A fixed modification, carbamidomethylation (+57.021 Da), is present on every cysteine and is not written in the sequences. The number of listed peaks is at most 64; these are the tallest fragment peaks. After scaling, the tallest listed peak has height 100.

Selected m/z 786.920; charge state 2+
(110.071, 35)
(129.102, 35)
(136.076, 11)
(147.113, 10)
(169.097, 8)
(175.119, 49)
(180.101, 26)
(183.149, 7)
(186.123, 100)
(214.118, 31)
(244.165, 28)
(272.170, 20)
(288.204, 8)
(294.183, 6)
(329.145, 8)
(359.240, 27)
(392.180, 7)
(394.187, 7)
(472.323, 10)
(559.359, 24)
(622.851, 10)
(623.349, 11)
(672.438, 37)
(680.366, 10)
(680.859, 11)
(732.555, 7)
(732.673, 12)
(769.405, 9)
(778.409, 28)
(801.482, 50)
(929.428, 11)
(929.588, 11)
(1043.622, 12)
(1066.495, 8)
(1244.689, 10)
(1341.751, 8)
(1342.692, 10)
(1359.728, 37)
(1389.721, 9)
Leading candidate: NVDSNNKELSIAIR
Match probability: 99%
Mods: none; Share of listed intensity explained: 64%; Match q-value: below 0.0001; Taxon: Homo sapiens; Measured neutral mass: 1571.825 Da; Stretches of unproven order: N1-V2, S4-N5
What each peak is:
175.12	y1
288.20	y2
359.24	y3
472.32	y4
559.36	y5
672.44	y6
801.48	y7
929.59	y8
1043.62	y9
1244.69	y11
622.85	y11^2
1359.73	y12
680.37	y12^2
214.12	b2
329.15	b3
1342.69	y12-NH3
186.12	a2
778.41	precursor-NH3^2
623.35	y11^2 isotope

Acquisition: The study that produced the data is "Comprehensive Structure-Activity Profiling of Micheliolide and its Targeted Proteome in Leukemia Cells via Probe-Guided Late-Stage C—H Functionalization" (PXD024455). Species of origin: Homo sapiens. Sample details: strain: M9-ENL1; material: cell lysate; extract: neutravidin pull-down with biotinylated micheliolide probe. The proteins underwent trypsin digestion. The peptide ions were fragmented by HCD; the mass spectrometer was Q Exactive Plus.